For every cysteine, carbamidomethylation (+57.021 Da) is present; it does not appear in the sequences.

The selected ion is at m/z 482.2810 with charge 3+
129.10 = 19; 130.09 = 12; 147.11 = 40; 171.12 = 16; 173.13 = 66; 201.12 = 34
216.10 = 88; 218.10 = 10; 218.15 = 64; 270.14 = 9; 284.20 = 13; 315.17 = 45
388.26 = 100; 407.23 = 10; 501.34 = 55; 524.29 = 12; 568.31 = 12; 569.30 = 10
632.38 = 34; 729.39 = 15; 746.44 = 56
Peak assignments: y1 = 147.11, y2 = 218.15, y4 = 388.26, y5 = 501.34, y6 = 632.38, b2 = 216.10, b3 = 315.17, y1-18 = 129.10, y1-17 = 130.09, y2-17 = 201.12, b6-18 = 568.31, b6-17 = 569.30, int(IG) = 171.12, int(LGL) = 284.20
Peptide: TNVIGTLNMLGLAK
Probability correct: 99%
Could also be: none in contention
Modified residues: none; Chemical formula: C63H113N17O19S; Calculated mass: 1443.8119 Da; Error: +6.4 ppm; Cleavages seen: 7 of 13; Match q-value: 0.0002

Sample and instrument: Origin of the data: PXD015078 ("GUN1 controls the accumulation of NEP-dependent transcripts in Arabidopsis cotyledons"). The sample was prepared from Arabidopsis thaliana. The sample: strain: Col-0; genotype: wild type; material: seedlings (cotyledons); treatment: lincomycin; time: 6 days after sowing; extract: soluble protein fraction. The protease used was trypsin. Acquisition instrument: Q Exactive.